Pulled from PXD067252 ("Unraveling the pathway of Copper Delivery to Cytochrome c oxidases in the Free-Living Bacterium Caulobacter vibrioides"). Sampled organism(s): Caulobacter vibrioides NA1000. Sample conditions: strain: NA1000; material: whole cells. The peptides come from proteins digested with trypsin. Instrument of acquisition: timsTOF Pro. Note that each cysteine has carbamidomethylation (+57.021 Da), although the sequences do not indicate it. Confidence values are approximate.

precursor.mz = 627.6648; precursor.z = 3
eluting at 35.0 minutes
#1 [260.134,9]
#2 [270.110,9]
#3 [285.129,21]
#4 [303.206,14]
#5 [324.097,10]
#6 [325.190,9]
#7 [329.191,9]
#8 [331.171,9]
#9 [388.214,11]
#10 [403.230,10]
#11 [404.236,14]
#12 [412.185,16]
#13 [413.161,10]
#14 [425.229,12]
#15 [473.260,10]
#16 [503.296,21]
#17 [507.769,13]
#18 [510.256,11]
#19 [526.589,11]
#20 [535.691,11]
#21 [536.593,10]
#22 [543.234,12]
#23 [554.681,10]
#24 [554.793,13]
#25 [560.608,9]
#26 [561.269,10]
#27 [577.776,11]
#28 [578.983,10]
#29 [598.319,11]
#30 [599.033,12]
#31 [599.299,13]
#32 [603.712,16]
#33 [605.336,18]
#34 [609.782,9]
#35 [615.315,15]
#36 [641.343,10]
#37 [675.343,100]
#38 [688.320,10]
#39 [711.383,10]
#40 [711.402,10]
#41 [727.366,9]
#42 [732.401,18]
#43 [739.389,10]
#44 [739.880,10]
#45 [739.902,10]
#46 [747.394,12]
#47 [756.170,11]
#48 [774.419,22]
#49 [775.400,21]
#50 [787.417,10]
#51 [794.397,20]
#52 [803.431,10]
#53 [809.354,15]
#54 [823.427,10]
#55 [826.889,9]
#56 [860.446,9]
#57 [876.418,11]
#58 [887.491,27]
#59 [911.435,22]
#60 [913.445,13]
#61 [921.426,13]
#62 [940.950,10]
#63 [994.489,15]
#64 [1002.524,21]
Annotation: 404.24 b3; 503.30 b4; 675.34 y6; 732.40 b7; 739.39 y14²⁺; 774.42 y7; 794.40 y15-H2O²⁺; 803.43 y15²⁺; 887.49 y8; 994.49 b9; 1002.52 y9
Candidates, best first:
#1 FKQVSAAFDIVGDAEKR [secure, 99%]
Mods: none
Chemical formula: C84H133N23O26
Theoretical neutral mass: 1879.9792 Da
Cleavages seen: 8 of 16
Protein's organism: Caulobacter vibrioides
Measured neutral mass: 1879.973 Da
Order not shown by the fragments: F1-K2, S5-A7, G12-R17